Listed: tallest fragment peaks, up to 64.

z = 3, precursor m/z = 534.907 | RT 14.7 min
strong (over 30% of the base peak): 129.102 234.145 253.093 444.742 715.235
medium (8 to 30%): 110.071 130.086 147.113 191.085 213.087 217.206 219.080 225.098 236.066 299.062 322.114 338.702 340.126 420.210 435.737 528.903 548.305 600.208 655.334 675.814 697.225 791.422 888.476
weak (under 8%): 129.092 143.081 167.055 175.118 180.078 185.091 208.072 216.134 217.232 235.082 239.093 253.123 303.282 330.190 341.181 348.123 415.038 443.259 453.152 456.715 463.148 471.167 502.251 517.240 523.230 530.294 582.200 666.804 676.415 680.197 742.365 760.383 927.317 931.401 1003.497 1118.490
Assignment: DHSMEDPDKKGESK
Conf.: 0.99
Modified residues: none; Elemental formula: C64H103N19O27S; Bond coverage: 11 of 13; Protein: (E3-independent) E2 ubiquitin-conjugating enzyme (UBE2O, Q9C0C9); Location: 409-422; Neutral mass: 1601.699 Da
Identified fragments:
- 110.071: imm H
- 129.102: y1-H2O
- 130.086: y1-NH3
- 147.113: y1
- 185.091: int. DP-CO
- 191.085: int. SM-CO
- 213.087: int. DP
- 216.134: y2-H2O
- 219.080: int. SM
- 225.098: a2
- 234.145: y2
- 235.082: b2-H2O
- 253.093: b2
- 322.114: b3-H2O
- 330.190: y6-NH3^2+
- 338.702: y6^2+
- 340.126: b3
- 341.181: int. PDK
- 348.123: int. SME
- 420.210: y4
- 435.737: y8-H2O^2+
- 443.259: int. KKGE
- 444.742: y8^2+
- 453.152: b4-H2O
- 463.148: int. SMED
- 471.167: b4
- 502.251: y9^2+
- 528.903: precursor-H2O^3+
- 530.294: y5-H2O
- 548.305: y5
- 582.200: b5-H2O
- 600.208: b5
- 666.804: y12-H2O^2+
- 675.814: y12^2+
- 697.225: b6-H2O
- 715.235: b6
- 791.422: y7
- 888.476: y8
- 927.317: b8
- 1003.497: y9

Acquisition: Species sampled: Homo sapiens. Conditions of this sample: material: brain tissue; clinical group: idiopathic Parkinson's disease. Digest: trypsin. MS/MS on Q Exactive HF, fragmentation by HCD.